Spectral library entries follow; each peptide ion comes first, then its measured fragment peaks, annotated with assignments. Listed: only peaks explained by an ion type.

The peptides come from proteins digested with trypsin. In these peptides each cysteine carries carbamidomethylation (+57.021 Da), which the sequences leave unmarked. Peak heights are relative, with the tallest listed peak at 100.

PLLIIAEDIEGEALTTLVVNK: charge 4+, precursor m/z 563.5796
129.101: 9 (y1-H2O)
183.145: 29 (a2)
211.138: 66 (b2)
243.143: 8 (y2-H2O)
244.123: 16 (y2-NH3)
245.076: 12 (int ED)
261.152: 47 (y2)
314.207: 12 (int TLV)
316.185: 10 (int LTT)
324.225: 100 (b3)
360.223: 45 (y3)
415.258: 8 (int TTLV)
429.196: 11 (int IAED)
437.311: 68 (b4)
459.294: 41 (y4)
522.404: 10 (a5)
550.397: 54 (b5)
572.382: 30 (y5)
621.440: 27 (b6)
655.398: 8 (y6-H2O)
673.426: 25 (y6)
750.485: 19 (b7)
774.480: 53 (y7)
865.523: 78 (b8)
869.566: 10 (y8-H2O)
887.565: 14 (y8)
958.626: 13 (y9)
978.609: 17 (b9)
1144.673: 12 (y11)
1164.679: 10 (b11)
Confidence: very high, 99%